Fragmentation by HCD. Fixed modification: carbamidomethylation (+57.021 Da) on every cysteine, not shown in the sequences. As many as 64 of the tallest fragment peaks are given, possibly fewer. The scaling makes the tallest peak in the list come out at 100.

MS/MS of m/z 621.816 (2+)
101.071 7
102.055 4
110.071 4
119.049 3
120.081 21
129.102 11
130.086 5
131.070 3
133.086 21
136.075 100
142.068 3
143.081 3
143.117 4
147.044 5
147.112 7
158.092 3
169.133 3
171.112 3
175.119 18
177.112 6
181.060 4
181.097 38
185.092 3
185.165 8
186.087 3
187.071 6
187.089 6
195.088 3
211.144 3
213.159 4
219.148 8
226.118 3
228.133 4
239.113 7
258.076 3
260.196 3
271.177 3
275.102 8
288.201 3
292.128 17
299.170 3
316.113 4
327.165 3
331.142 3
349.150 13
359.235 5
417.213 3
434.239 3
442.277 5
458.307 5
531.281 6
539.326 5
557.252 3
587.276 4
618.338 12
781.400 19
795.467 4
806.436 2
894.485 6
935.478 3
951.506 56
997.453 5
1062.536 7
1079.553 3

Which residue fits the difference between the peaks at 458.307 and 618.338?
They sit 160.031 apart, and that matches cysteine (C) with carbamidomethylation (residue mass 160.031).

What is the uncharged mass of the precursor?
A neutral mass of 1241.617 Da follows from (m/z − 1.00728) × 2.

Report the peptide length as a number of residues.
It has 10 residues.

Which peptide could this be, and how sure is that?
YQGLYCVAIR
Confidence: confident, 99%
Close rivals: -

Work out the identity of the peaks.
- immonium Q, 101.071
- immonium Y, 136.075
- internal GL-28, 143.117
- y1-17, 158.092
- internal GL, 171.112
- y1, 175.119
- internal QG, 186.087
- y2-17, 271.177
- b2-17, 275.102
- y2, 288.201
- b2, 292.128
- internal QGL, 299.170
- b3-18, 331.142
- b3, 349.150
- y3, 359.235
- y4, 458.307
- y5, 618.338
- y6, 781.400
- y7, 894.485
- y8, 951.506
- y9-17, 1062.536

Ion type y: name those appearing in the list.
y1, y2, y3, y4, y5, y6, y7 and y8.

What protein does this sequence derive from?
26S proteasome non-ATPase regulatory subunit 6 (PSMD6, Q15008), residues 183 to 192.

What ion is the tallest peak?
m/z 136.075 is due to immonium Y, that is, the immonium ion of tyrosine.

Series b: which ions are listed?
b2 and b3.